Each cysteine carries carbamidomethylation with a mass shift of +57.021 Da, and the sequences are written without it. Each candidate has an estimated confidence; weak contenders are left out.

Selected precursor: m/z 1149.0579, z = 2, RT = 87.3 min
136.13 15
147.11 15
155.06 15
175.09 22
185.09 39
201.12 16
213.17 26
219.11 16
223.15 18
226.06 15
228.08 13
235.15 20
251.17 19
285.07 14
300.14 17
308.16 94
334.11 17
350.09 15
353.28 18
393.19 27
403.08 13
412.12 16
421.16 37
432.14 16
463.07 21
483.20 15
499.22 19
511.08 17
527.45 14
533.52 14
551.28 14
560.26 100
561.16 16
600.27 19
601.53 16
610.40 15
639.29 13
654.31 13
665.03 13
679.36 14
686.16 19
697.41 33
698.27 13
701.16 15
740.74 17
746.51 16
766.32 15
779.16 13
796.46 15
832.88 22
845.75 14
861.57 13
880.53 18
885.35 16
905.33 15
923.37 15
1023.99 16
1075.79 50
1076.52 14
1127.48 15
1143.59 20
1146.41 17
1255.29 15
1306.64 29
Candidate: SYGLIEDNVYTFVVHPDSNK (0.99)
Calculated monoisotopic mass: 2296.1012 Da; Intensity explained: 38%; Taxon: Mycolicibacterium smegmatis; Observed mass: 2296.101 Da; Residues whose order the peaks leave open: S1-Y2, I5-V9, T11-V13, D17-N19
Fragment annotation: imm Y at 136.13; y1 at 147.11; a2 at 223.15; b2 at 251.17; b3 at 308.16; a4 at 393.19; b4 at 421.16; y4 at 463.07; y5 at 560.26; y5 M+1 at 561.16; y6-H2O at 679.36; y6 at 697.41; y6 M+1 at 698.27; y7 at 796.46; y18++ at 1023.99; y10 at 1143.59; y11 at 1306.64

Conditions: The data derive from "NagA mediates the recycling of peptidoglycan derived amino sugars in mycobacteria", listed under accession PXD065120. In terms of species, the sample is from Mycolicibacterium smegmatis. Recorded for this sample: material: whole cells; medium: Middlebrook 7H9; time: mid-exponential phase (OD600 0.8); genotype: nagA deletion mutant. Digestion enzyme: trypsin. Mass spectrometer used: Orbitrap Fusion. MS2 resolution: low (0.5 m/z tolerance).